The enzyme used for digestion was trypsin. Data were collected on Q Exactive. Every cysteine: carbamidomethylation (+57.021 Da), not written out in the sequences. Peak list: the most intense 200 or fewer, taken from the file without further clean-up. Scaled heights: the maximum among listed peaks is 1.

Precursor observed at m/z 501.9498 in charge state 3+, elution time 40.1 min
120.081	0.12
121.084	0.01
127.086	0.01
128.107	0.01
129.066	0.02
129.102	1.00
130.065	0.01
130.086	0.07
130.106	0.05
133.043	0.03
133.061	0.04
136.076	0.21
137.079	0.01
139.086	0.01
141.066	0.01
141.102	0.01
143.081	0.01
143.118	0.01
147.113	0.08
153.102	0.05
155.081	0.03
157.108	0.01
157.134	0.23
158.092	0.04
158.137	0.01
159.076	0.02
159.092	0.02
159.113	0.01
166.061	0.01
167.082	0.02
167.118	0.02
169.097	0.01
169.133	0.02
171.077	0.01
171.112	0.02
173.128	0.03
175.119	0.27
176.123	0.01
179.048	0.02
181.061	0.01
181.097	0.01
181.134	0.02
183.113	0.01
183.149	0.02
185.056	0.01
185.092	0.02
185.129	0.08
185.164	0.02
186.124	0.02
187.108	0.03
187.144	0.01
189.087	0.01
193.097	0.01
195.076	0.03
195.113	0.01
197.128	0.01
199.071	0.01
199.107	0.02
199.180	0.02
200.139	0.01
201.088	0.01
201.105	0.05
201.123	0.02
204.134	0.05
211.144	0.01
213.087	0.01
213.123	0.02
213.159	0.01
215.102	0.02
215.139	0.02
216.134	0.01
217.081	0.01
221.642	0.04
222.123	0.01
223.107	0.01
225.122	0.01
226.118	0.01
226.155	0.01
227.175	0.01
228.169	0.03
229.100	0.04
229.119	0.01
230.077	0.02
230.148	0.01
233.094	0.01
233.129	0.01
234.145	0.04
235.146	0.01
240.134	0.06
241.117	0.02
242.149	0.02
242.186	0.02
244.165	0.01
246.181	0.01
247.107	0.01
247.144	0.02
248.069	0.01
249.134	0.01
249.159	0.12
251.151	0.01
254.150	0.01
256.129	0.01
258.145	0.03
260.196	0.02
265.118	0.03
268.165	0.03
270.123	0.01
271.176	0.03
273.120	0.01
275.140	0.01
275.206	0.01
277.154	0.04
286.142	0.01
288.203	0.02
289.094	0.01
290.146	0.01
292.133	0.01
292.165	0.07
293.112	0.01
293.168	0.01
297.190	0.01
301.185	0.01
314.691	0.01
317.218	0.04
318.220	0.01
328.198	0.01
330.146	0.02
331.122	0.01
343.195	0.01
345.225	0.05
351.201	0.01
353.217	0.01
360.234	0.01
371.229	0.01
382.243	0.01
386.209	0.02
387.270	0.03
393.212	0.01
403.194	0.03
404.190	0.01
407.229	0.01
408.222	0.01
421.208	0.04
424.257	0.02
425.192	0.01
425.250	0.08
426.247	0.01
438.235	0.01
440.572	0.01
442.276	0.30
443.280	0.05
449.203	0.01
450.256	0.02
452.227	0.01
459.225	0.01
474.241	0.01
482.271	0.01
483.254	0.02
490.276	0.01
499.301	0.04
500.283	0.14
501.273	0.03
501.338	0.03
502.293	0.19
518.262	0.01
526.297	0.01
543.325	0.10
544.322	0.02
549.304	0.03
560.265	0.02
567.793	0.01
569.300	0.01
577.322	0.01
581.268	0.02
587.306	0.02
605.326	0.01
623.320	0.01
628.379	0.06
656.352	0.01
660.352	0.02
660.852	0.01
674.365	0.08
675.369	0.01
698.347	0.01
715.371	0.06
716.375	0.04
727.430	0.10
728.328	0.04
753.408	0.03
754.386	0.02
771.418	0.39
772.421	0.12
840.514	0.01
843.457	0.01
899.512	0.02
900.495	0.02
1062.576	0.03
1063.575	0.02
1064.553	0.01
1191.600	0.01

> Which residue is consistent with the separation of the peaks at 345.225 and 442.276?
The residue mass of proline (P) is 97.053, which matches the gap of 97.051.

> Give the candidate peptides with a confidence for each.
ALKEYKPMTPGLR (confident)

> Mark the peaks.
175.12 [y1 +R] | 288.20 [y2 +L] | 345.23 [y3 +G] | 442.28 [y4 +P] | 221.64 [y4++] | 543.33 [y5 +T] | 674.37 [y6 +M] | 771.42 [y7 +P] | 386.21 [y7++] | 899.51 [y8 +K] | 450.26 [y8++] | 185.13 [b2 +AL] | 605.33 [b5 +KEY] | 157.11 [y1-H2O] | 158.09 [y1-NH3] | 271.18 [y2-NH3] | 328.20 [y3-NH3] | 425.25 [y4-NH3] | 526.30 [y5-NH3] | 656.35 [y6-H2O] | 753.41 [y7-H2O] | 754.39 [y7-NH3] | 587.31 [y10-H2O++] | 167.12 [b2-H2O] | 424.26 [b4-H2O] | 213.12 [b4-NH3++] | 407.23 [b7-NH3++] | 157.13 [a2] | 256.13 [int. TPG] | 268.17 [int. PGL] | 330.15 [int. PMT] | 353.22 [int. LKE-H2O] | 371.23 [int. LKE] | 421.21 [int. KEY] | 518.26 [int. EYKP] | 549.30 [int. KEYK] | 136.08 [imm. Y] | 137.08 [imm. Y isotope] | 158.14 [a2 isotope] | 176.12 [y1 isotope] | 443.28 [y4 isotope] | 675.37 [y6 isotope] | 772.42 [y7 isotope]